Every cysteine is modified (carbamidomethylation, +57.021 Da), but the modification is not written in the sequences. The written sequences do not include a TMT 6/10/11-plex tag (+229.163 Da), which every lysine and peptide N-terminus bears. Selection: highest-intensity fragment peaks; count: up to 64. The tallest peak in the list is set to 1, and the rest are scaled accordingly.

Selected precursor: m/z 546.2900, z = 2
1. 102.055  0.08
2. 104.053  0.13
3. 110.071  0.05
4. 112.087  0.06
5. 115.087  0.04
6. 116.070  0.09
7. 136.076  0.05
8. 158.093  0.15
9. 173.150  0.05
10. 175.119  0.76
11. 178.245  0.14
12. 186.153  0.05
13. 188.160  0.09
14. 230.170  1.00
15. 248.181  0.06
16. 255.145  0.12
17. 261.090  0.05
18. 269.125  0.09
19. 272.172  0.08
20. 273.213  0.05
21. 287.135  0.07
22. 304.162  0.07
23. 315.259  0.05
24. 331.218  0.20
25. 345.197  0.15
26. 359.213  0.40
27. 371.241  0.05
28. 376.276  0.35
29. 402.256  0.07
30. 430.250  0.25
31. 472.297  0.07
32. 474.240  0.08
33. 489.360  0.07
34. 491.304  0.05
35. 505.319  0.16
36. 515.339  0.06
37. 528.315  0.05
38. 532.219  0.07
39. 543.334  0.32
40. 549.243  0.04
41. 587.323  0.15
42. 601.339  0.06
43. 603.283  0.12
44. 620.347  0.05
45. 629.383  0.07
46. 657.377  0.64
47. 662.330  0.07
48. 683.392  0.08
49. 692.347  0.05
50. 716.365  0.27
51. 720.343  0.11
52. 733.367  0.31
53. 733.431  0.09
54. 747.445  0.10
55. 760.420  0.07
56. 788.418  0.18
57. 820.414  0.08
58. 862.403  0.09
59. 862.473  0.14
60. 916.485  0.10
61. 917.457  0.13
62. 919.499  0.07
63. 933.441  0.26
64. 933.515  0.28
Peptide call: EALNMER, confident
Modifications: only the fixed ones
Calculated monoisotopic mass: 1090.5644 Da
Mass error: +1.0 ppm
Intensity explained: 56%
Cleavages seen: 6 of 6
Source protein: LINE-1 retrotransposable element ORF1 protein (L1RE1, Q9UN81)
Position in protein: 319-325
Protein's organism: Homo sapiens
Neutral mass: 1090.565 Da
Order not shown by the fragments: none
What each peak is: immonium E (102.055); immonium M (104.053); immonium R-NH3 (112.087); y1-NH3 (158.093); y1 (175.119); whole tag (230.170); internal-ME (261.090); y2-NH3 (287.135); y2 (304.162); a1 (331.218); b1 (359.213); a2 (402.256); b2 (430.250); a3 (515.339); y4-NH3 (532.219); b3 (543.334); y4 (549.243); a4 (629.383); b4 (657.377); y5 (662.330); y6 (733.367); a5 (760.420); b5 (788.418); b6 (917.457)

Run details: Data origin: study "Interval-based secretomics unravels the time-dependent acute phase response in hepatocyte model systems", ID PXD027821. Organism: Homo sapiens. Sample conditions: material: secretome (cell culture supernatant). Digest: trypsin. Spectra were acquired on Q Exactive.